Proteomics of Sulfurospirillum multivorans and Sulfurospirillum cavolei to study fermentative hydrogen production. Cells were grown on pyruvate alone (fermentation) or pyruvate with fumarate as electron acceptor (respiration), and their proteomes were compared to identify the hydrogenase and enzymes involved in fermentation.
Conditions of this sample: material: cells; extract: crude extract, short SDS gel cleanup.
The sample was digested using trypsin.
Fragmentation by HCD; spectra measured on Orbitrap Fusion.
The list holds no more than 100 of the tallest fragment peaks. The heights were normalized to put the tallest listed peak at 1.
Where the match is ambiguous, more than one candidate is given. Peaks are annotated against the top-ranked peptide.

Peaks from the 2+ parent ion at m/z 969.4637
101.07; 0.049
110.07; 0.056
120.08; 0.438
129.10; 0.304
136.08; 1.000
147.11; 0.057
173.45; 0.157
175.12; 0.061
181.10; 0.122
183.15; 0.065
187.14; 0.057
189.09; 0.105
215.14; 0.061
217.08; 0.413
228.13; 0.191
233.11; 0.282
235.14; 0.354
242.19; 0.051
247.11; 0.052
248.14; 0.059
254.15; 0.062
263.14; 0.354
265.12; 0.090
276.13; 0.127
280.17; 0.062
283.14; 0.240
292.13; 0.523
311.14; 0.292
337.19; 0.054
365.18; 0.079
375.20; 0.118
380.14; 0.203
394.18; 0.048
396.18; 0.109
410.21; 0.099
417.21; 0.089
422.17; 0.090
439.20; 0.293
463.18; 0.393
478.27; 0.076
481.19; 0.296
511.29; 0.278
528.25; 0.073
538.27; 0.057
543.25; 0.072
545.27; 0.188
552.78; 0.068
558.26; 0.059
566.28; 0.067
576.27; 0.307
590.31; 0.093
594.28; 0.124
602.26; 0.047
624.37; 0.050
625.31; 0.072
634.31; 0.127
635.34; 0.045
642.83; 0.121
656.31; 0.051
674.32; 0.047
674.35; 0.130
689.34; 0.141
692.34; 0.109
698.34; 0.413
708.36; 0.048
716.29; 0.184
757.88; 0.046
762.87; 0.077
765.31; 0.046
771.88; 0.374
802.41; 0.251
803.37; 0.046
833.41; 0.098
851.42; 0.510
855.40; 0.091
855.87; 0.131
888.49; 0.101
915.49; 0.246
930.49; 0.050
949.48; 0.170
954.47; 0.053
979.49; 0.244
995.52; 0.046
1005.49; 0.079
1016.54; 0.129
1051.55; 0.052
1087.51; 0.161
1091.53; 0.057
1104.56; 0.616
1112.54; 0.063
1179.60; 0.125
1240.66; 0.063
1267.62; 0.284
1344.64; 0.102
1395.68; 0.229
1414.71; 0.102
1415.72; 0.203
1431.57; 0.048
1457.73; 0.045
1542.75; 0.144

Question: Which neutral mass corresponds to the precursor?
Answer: The value is 1936.913 Da, the product of (m/z − 1.00728) and 2.

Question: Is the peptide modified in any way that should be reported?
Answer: No reportable modification.

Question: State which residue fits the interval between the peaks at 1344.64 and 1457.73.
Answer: A residue mass of 113.08, that of leucine or isoleucine (L/I), matches the observed gap of 113.09.

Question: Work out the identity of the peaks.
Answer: 233.11 (y2 +VD), 396.18 (y3 +Y), 543.25 (y4 +F), 1087.51 (y9), 1344.64 (y11 +KE), 1457.73 (y12 +I), 217.08 (b2 +SE), 380.14 (b3 +Y), 481.19 (b4 +T), 594.28 (b5 +I), 851.42 (b7 +KE), 1005.49 (b9 +PG), 1104.56 (b10 +V), 552.78 (b10 2+), 1267.62 (b11 +Y), 634.31 (b11 2+), 1395.68 (b12 +Q), 698.34 (b12 2+), 1542.75 (b13 +F), 771.88 (b13 2+), 463.18 (b4-H2O), 576.27 (b5-H2O), 833.41 (b7-H2O), 625.31 (b11-H2O 2+), 689.34 (b12-H2O 2+), 762.87 (b13-H2O 2+), 189.09 (a2), 566.28 (a5), 187.14 (internal-TI-CO), 215.14 (internal-TI), 235.14 (internal-VY-CO), 242.19 (internal-IK), 247.11 (internal-YT-H2O), 248.14 (internal-QF-CO), 254.15 (internal-PGV), 263.14 (internal-VY), 265.12 (internal-YT), 276.13 (internal-QF), 283.14 (internal-FY-CO), 292.13 (internal-YQ), 311.14 (internal-FY), 410.21 (internal-FYV), 417.21 (internal-PGVY), 439.20 (internal-YQF), 538.27 (internal-VYQF), 545.27 (internal-PGVYQ), 602.26 (internal-YQFY), 692.34 (internal-PGVYQF), 101.07 (imm(Q)), 120.08 (imm(F)), 136.08 (imm(Y))

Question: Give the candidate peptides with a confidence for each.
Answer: SEYTIKEPGVYQFYVD (prob. 99%)

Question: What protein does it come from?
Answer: DUF4198 domain-containing protein (CFH80_07610, A0A2D3WB19, Sulfurospirillum cavolei), residues 86 to 101 (other genes whose proteins hold it: 1).

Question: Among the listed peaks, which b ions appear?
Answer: b2, b3, b4, b5, b7, b9, b10, b11, b12 and b13.

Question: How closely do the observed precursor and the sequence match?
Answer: Theory gives m/z 969.4620; the error is then +1.7 ppm.

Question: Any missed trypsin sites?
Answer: Yes, 1: after K6.